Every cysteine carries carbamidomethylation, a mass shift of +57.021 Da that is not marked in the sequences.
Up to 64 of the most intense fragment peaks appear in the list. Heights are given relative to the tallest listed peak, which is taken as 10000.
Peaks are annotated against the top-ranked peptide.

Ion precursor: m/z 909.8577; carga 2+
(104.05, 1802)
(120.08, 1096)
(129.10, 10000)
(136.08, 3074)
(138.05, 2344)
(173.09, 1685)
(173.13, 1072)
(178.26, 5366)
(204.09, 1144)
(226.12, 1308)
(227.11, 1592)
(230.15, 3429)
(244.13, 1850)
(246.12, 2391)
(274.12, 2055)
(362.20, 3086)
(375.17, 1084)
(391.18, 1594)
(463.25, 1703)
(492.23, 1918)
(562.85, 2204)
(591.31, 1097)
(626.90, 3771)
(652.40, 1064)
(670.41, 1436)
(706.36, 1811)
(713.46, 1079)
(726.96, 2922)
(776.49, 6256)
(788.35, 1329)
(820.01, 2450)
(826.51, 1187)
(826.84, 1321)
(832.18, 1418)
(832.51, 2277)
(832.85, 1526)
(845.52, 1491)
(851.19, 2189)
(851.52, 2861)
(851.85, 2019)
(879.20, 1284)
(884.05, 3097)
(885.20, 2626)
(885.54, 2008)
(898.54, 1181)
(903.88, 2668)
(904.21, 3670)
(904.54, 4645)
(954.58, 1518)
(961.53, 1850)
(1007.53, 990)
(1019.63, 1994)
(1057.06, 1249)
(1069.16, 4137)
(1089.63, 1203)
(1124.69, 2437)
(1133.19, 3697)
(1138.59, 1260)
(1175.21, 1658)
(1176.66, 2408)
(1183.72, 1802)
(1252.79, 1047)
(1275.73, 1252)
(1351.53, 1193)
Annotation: 244.13 = b2 | 788.35 = b8 | 1351.53 = b15 | 226.12 = b2-H2O | 104.05 = immonium M | 120.08 = immonium F
What it could be:
1. KDPGMGAMGGM(ox)GGGMGGGMF (confidence 35%)
2. KDPGMGAMGGMGGGM(ox)GGGMF (confidence 20%)
Measured neutral mass: 1817.701 Da

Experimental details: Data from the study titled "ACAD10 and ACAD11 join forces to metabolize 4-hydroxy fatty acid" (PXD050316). Species: Homo sapiens. Experimental condition: material: cell lysate affinity pull-down; extract: anti-HA pull-down. For digestion, Glu-C was used. Spectra from Orbitrap Fusion Lumos, fragmentation method HCD.